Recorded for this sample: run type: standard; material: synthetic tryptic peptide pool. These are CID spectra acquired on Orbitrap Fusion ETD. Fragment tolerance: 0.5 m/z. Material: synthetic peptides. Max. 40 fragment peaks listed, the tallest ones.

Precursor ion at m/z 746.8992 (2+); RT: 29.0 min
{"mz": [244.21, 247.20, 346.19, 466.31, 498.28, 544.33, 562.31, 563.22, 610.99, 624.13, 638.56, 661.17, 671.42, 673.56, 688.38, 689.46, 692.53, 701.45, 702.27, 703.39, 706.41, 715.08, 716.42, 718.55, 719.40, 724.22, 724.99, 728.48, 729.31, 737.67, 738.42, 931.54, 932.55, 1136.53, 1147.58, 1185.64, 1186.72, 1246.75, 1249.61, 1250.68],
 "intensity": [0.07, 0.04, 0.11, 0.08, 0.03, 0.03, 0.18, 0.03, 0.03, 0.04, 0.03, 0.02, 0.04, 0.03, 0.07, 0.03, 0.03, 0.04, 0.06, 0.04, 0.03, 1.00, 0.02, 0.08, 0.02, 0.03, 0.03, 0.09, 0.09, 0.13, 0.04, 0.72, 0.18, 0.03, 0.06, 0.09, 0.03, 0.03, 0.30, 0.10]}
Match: M(ox)VVTDPRYSALPK (99%)
Mods: oxidation on M1; Formula: C66H109N17O20S; Calculated mass: 1491.7756 Da; Matched intensity: 52%; Bond coverage: 6 of 12; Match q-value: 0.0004
Assigned peaks: 931.54 y8; 1249.61 b11; 562.31 b5; 932.55 y8 iso1; 737.67 p-H2O^2; 346.19 b3; 1250.68 b11 iso1; 466.31 y8^2; 244.21 y2; 1147.58 y10; 247.20 b2; 544.33 b5-H2O; 498.28 y5-NH3; 673.56 y12^2; 563.22 b5 iso1; 1246.75 y11; 1136.53 b10